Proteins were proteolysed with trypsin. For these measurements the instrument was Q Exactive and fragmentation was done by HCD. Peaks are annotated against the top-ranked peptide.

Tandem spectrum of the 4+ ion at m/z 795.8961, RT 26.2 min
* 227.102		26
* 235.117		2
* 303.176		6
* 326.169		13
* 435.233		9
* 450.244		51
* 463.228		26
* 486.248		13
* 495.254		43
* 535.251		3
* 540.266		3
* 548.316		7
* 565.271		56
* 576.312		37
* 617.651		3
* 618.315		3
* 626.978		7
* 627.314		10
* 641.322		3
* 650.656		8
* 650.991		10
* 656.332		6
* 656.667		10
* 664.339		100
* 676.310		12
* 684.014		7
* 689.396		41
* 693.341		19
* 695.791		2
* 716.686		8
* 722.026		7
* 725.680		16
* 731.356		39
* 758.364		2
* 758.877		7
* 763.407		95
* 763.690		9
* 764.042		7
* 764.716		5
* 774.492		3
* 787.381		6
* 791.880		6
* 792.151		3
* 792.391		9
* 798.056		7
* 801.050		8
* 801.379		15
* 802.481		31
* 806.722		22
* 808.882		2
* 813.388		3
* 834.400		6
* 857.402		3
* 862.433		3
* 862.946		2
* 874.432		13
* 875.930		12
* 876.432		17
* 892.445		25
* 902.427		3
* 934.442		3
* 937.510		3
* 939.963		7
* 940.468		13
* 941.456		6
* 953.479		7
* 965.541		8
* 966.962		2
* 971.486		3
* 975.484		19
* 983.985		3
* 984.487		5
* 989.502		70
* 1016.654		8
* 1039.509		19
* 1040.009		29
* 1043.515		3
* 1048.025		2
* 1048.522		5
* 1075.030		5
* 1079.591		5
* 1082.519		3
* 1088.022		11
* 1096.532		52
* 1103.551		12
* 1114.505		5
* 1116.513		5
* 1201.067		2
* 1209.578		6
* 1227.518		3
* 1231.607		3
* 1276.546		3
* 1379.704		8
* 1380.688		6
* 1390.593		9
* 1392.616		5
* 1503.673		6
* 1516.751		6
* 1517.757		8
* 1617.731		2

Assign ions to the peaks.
[(227.102, "PE internal"), (235.117, "HP internal"), (303.176, "y3"), (326.169, "b3"), (435.233, "a4"), (450.244, "y4"), (463.228, "b4"), (486.248, "y9-18^2"), (495.254, "y9^2"), (540.266, "PEVVD internal"), (548.316, "a5"), (565.271, "y5"), (576.312, "b5"), (626.978, "b16^3"), (627.314, "b16^3+i"), (650.656, "b17^3"), (650.991, "b17^3+i"), (664.339, "y6"), (676.310, "PHQAQN internal"), (689.396, "b6"), (693.341, "b18^3"), (731.356, "b19^3"), (758.877, "b13^2"), (763.407, "y7"), (802.481, "b7"), (806.722, "b21^3"), (874.432, "y8-18"), (875.930, "b15^2"), (876.432, "b15^2+i"), (892.445, "y8"), (939.963, "b16^2"), (940.468, "b16^2+i"), (965.541, "b8"), (966.962, "b17-17^2"), (971.486, "y9-18"), (975.484, "b17^2"), (989.502, "y9"), (1039.509, "b18^2"), (1040.009, "b18^2+i"), (1079.591, "b9"), (1088.022, "b19-17^2"), (1096.532, "b19^2"), (1103.551, "y10"), (1201.067, "b21-17^2"), (1209.578, "b21^2"), (1231.607, "y11"), (1516.751, "b13"), (1517.757, "b13+i")]

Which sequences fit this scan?
[Gln->pyro-Glu]-QLTHLLIYNNGEHPHQAQNPEVVDFAGR
Reliability: very strong, 99%

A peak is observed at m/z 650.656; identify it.
That's b17^3 at m/z 650.656, in other words the first 17 residues (QLTHLLIYNNGEHPHQA), charge 3+.

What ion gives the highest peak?
m/z 664.339 is y6: the last 6 residues (VDFAGR), charge 1+.

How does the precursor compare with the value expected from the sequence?
Referenced to the computed m/z of 795.8957, the error is +0.5 ppm.

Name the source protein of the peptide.
Large ribosomal subunit protein uL13 (rplM, A0A0H3C7X8), residues 122 to 149.